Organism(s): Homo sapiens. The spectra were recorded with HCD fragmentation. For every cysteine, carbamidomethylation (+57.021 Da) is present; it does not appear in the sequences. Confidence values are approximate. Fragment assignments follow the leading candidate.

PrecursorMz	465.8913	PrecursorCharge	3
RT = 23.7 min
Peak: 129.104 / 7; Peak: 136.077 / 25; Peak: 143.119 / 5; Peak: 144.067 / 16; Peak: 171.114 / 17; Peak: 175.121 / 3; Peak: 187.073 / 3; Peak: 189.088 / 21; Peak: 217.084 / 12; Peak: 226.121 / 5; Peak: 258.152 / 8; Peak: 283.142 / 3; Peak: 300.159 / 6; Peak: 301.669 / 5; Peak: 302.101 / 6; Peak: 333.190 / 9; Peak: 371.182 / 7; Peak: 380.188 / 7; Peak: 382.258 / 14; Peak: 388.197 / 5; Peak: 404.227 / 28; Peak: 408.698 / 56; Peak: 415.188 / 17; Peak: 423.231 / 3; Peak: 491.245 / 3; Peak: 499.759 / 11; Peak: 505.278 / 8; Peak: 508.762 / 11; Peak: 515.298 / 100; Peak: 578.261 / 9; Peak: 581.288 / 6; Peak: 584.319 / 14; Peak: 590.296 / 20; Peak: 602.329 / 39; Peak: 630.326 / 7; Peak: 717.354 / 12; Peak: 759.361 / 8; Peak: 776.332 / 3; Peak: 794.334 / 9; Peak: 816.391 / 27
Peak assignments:
175.121 y1 +R
333.190 y3 +AS
404.227 y4 +A
505.278 y5 +T
602.329 y6 +P
301.669 y6^2
717.354 y7 +D
423.231 y8^2 +K
508.762 y10^2 +GN
590.296 y11^2 +Y
217.084 b2 +DT
794.334 b7
584.319 y6-H2O
499.759 y10-H2O^2
581.288 y11-H2O^2
776.332 b7-H2O
189.088 a2
136.077 imm(Y)
Assignment: DTYGNKDPTAASR
Confidence: confident
Runners-up: none close
Modified residues: none | Formula: C57H90N18O23 | Precursor error: +6.8 ppm | Backbone bonds with an ion: 9 of 12 | Source protein: tRNA wybutosine-synthesizing protein 5 (TYW5, A2RUC4)